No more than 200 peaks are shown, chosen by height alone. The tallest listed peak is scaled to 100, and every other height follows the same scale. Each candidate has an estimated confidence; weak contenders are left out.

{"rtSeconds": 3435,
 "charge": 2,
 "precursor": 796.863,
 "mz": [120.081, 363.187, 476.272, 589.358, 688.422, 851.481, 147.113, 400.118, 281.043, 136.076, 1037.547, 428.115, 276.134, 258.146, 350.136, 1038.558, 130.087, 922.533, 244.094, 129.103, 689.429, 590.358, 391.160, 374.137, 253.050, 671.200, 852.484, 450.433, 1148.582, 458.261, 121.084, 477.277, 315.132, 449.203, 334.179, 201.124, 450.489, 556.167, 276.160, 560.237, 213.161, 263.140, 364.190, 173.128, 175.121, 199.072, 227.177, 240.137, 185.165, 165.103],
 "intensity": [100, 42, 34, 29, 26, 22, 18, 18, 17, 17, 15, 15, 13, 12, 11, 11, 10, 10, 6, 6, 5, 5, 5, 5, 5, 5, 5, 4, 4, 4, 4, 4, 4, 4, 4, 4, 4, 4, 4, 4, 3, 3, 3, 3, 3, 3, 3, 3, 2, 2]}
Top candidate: C(triox)EFQDAYVLLSEK - probable
Modifications: trioxidation on C1
Calculated monoisotopic mass: 1591.7076 Da
Explained intensity: 94%
Cleavages seen: 11 of 12
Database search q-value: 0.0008
Protein match: 60 kDa heat shock protein, mitochondrial (HSPD1, P10809)
Protein positions: 237-249
Order not fixed by the main ion series: C1-E2
Annotation: 120.081 -> imm. F, 121.084 -> imm. F+i, 129.103 -> y(1)-18, 130.087 -> y(1)-17, 136.076 -> imm. Y, 147.113 -> y(1), 173.128 -> int(LS-28), 185.165 -> int(VL-28), 201.124 -> int(LS), 213.161 -> int(VL), 227.177 -> int(LL), 244.094 -> int(QD), 253.050 -> a(2), 258.146 -> y(2)-18, 263.140 -> int(YV), 276.134 -> int(FQ), 276.160 -> y(2), 281.043 -> b(2), 315.132 -> int(QDA), 350.136 -> int(DAY), 363.187 -> y(3), 364.190 -> y(3)+i, 391.160 -> int(FQD), 400.118 -> a(3), 428.115 -> b(3), 449.203 -> int(DAYV), 458.261 -> y(4)-18, 476.272 -> y(4), 477.277 -> y(4)+i, 556.167 -> b(4), 589.358 -> y(5), 590.358 -> y(5)+i, 671.200 -> b(5), 688.422 -> y(6), 689.429 -> y(6)+i, 851.481 -> y(7), 852.484 -> y(7)+i, 922.533 -> y(8), 1037.547 -> y(9), 1038.558 -> y(9)+i, 1148.582 -> y(10)-17

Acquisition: The sample is from Homo sapiens. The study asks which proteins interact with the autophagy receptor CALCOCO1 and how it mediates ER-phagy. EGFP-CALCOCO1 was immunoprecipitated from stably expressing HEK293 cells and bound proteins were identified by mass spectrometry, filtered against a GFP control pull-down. The sample: strain: Flp-In T-REx HEK293; material: cell lysate; genotype: stable expression of EGFP-CALCOCO1; treatment: bait: EGFP-CALCOCO1; extract: GFP immunoprecipitate. Proteolysis was carried out with trypsin. Precursors were fragmented using HCD; instrument: Q Exactive.